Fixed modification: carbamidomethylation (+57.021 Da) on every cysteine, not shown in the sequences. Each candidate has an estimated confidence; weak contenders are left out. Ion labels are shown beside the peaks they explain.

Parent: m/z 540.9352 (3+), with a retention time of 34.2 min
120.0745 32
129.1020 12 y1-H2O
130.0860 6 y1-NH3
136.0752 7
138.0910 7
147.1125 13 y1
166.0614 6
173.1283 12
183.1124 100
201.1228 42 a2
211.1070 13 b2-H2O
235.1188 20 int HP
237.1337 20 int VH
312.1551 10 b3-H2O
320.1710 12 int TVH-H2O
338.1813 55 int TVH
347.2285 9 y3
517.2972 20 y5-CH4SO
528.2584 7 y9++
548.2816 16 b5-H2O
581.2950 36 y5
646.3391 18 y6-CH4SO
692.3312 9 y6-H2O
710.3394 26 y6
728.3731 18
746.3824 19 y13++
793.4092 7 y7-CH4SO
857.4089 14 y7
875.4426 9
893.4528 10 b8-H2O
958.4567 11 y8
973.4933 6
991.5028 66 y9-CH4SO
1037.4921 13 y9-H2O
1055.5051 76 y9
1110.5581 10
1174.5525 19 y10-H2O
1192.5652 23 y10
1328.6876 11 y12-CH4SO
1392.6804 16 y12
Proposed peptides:
1. EVTVHPTFESM[Oxidation]SLK (99%)
PTMs: oxidation on M11
Elemental formula: C71H113N17O24S
Error: -1.7 ppm
Explained intensity: 75%
Cleavages seen: 10 of 13
Species: Sordaria macrospora
Precursor neutral mass: 1619.784 Da

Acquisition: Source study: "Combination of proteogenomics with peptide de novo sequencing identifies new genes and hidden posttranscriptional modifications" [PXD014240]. Material from Sordaria macrospora was analysed. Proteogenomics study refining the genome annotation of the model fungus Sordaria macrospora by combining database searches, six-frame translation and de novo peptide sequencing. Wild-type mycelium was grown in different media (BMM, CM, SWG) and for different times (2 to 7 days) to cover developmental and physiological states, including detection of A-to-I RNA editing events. Sample conditions: strain: R19027 (wild type); genotype: wild type; genome: PRJNA391581; material: mycelium; time: 7 days; medium: BMM liquid medium; method: trypsin digestion, pH 8. Proteolysis: trypsin.